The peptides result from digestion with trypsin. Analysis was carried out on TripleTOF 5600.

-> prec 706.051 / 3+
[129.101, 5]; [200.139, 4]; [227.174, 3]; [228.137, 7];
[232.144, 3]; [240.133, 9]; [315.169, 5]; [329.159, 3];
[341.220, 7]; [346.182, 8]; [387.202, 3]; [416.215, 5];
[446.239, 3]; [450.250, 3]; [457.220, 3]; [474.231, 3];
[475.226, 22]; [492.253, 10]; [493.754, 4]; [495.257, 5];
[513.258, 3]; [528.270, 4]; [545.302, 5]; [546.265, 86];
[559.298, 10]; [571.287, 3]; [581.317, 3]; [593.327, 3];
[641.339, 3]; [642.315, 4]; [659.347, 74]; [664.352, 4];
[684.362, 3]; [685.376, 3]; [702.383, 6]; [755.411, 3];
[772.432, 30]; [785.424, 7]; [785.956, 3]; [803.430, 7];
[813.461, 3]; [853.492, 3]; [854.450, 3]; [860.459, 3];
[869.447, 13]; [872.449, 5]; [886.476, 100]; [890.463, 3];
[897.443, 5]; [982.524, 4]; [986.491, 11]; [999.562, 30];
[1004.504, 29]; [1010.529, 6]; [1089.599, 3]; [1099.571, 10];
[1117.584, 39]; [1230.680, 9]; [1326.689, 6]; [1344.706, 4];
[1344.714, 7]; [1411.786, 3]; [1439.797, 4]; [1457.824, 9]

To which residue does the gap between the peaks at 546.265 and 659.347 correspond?
Observed 113.082, residue mass 113.084, matched to leucine or isoleucine (L/I).

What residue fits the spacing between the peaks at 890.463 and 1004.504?
Gap of 114.041 observed, consistent with residue mass 114.043 for asparagine (N).

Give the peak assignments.
232.144: y2
346.182: y3
475.226: y4
546.265: y5
659.347: y6
772.432: y7
886.476: y8
999.562: y9
492.253: b4
702.383: b6
803.430: b7
890.463: b8
1004.504: b9
1117.584: b10
559.298: b10²⁺
1230.680: b11
1344.714: b12
785.956: b14²⁺
329.159: y3-NH3
457.220: y4-H2O
641.339: y6-H2O
642.315: y6-NH3
755.411: y7-NH3
869.447: y8-NH3
982.524: y9-NH3
240.133: b2-H2O
387.202: b3-H2O
474.231: b4-H2O
571.287: b5-H2O
785.424: b7-H2O
872.449: b8-H2O
986.491: b9-H2O
493.754: b9-H2O²⁺
1099.571: b10-H2O
664.352: b12-NH3²⁺
1439.797: b13-H2O
1089.599: a10
200.139: NL-CO internal
227.174: LI internal
228.137: NL internal
315.169: SNL internal
341.220: NLI internal
416.215: LTSN internal

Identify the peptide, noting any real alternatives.
EKFSPLTSNLINLLAENGR (almost certain, 99%)

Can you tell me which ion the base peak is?
The identity of the m/z 886.476 peak is y8: the last 8 residues (NLLAENGR), charge 1+.

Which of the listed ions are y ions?
y2, y3, y4, y5, y6, y7, y8 and y9.

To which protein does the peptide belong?
ATP synthase peripheral stalk subunit OSCP, mitochondrial (ATP5PO, Q2EN81), residues 99 to 117; number of other genes with the same peptide: 4.